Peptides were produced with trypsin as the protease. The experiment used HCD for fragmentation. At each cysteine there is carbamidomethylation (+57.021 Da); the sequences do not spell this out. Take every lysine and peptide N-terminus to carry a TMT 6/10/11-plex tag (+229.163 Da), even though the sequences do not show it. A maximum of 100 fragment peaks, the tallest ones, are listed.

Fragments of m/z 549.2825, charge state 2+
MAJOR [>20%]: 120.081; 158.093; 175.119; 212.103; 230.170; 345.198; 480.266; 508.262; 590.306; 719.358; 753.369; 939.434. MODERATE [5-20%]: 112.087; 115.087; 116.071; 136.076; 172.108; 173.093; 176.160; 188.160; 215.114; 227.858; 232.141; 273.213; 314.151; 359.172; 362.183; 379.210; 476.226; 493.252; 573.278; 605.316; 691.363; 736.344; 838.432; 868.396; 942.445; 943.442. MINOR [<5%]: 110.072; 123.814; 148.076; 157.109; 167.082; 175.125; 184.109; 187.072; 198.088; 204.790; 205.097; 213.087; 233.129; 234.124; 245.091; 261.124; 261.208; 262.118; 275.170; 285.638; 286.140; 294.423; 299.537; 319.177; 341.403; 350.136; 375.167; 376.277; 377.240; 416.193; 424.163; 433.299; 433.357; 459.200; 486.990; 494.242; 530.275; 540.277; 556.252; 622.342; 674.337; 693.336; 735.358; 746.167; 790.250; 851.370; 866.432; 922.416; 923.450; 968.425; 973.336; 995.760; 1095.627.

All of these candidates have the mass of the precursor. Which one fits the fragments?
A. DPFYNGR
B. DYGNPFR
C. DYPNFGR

Candidate C.

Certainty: 99%
Fragment assignments:
- y6, 753.369
- b2, 508.262
- imm(F), 120.081
- b1, 345.198
- y1, 175.119
- b4, 719.358
- y1-NH3, 158.093
- int PN, 212.103
- a2, 480.266
- cleaved tag, 230.170
- y5, 590.306
- imm(Y), 136.076
- y2-NH3, 215.114
- a4, 691.363
- y5-NH3, 573.278
- imm(R-NH3), 112.087
- a5, 838.432
- y3-NH3, 362.183
- y4-NH3, 476.226
- int PNF, 359.172
- y3, 379.210
- y6-NH3, 736.344
- b3, 605.316
- y2, 232.141
- y4, 493.252
- int YPN, 375.167
- int NF-CO, 234.124
- int FG, 205.097
- y1-H2O, 157.109
- b5, 866.432
- b6, 923.450
- int NF, 262.118
- int YP, 261.124
- int YP-CO, 233.129
- int PNFG, 416.193
- precursor-H2O²⁺, 540.277
- int PN-CO, 184.109